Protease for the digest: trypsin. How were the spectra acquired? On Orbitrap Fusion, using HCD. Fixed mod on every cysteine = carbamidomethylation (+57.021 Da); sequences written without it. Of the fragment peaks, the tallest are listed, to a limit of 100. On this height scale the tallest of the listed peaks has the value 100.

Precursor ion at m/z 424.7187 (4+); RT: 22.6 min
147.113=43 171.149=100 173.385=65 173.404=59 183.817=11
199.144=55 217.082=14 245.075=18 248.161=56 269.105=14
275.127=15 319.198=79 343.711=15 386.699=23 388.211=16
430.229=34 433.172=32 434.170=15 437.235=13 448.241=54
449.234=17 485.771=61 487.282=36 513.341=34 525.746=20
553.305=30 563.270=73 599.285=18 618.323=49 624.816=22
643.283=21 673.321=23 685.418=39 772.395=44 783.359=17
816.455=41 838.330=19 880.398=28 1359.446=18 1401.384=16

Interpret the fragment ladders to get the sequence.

Neutral precursor mass: 1694.846 Da, from m/z 424.7187 at charge 4+.

With water plus a proton (19.018) as the starting point, the y ladder from the C-terminus reads:
y1 147.113: +128.095 = K
y2 248.161: +101.048 = T
y3 319.198: +71.037 = A
y4 448.241: +129.043 = E
y5 563.270: +115.029 = D
y7 783.359: +220.089 = a gap that may be G + Y (this step gives no order)
y8 880.398: +97.039 = P
Delta (MH+ - last y): 815.45 = residues left unassigned

The b ions, taken from the N-terminus, build up from a proton (1.007):
b2 199.144: +198.137 = a gap consistent with V + V
b(n) 685.418: +486.274 = residues left unassigned
b(n) 816.455: +131.037 = M

That gives [gap 198.137][gap 486.274]MP[gap 220.089]DEATK; these steps do not settle the rest.

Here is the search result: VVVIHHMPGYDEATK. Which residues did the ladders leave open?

VV accounts for the 198.137 gap (calc. 198.137).
VIHH accounts for the 486.274 gap (calc. 486.270).
GY accounts for the 220.089 gap (calc. 220.085).
Peptide mass: 1694.845 Da (calculated).

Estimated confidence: 0.99
Interpreted peaks: 147.113 = y1, 171.149 = a2, 199.144 = b2, 217.082 = internal DE-CO, 245.075 = internal DE, 248.161 = y2, 269.105 = internal HM, 275.127 = internal HH, 319.198 = y3, 388.211 = internal IHH, 430.229 = y4-H2O, 433.172 = internal PGYD, 448.241 = y4, 485.771 = b9^2, 487.282 = internal VIHH, 563.270 = y5, 624.816 = b11^2, 643.283 = y11^2, 685.418 = b6, 783.359 = y7, 816.455 = b7, 880.398 = y8